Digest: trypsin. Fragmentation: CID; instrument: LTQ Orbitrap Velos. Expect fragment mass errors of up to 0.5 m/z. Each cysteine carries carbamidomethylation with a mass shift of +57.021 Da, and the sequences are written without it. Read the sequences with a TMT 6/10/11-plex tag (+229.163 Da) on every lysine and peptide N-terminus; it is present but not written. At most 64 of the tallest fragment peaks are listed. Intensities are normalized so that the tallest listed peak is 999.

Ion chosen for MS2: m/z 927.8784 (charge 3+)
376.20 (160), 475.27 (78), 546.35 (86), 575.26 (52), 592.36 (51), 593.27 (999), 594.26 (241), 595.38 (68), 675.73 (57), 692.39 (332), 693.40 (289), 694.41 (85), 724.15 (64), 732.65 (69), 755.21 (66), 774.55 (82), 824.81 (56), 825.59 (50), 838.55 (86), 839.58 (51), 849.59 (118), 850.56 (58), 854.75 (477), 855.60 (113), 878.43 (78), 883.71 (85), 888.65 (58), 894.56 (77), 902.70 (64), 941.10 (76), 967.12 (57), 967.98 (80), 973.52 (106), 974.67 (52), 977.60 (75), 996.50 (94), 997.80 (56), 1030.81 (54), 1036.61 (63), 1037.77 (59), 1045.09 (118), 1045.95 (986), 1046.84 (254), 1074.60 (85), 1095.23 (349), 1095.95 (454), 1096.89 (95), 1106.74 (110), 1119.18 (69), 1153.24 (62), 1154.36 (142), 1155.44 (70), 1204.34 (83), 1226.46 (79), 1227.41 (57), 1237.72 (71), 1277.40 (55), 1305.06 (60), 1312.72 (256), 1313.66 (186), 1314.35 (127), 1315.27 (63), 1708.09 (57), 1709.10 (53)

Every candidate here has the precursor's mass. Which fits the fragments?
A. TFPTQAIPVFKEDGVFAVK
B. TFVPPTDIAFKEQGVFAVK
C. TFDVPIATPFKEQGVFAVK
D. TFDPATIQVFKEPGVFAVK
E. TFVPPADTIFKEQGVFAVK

TFDVPIATPFKEQGVFAVK, listed as C. b and y ions matched to peaks: 10 for A, 14 for B, 22 for C, 13 for D and 14 for E.

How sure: 0.99
Fragment assignments:
593.27 → b3
1045.95 → y15^2
854.75 → y11^2
1095.23 → y16^2
692.39 → b4
693.40 → y4
594.26 → b3 M+1
376.20 → y1
1154.36 → b17^2
849.59 → y6
1045.09 → b15^2
1106.74 → y8
973.52 → b7
838.55 → b11^2
546.35 → y3
694.41 → y4 M+1
1074.60 → b8
774.55 → y5-H2O
1226.46 → y18^2
475.27 → y2
977.60 → y7
732.65 → y9^2
850.56 → y6 M+1
967.12 → b13^2
1708.09 → y11
1709.10 → y11 M+1
974.67 → b7 M+1
575.26 → b3-H2O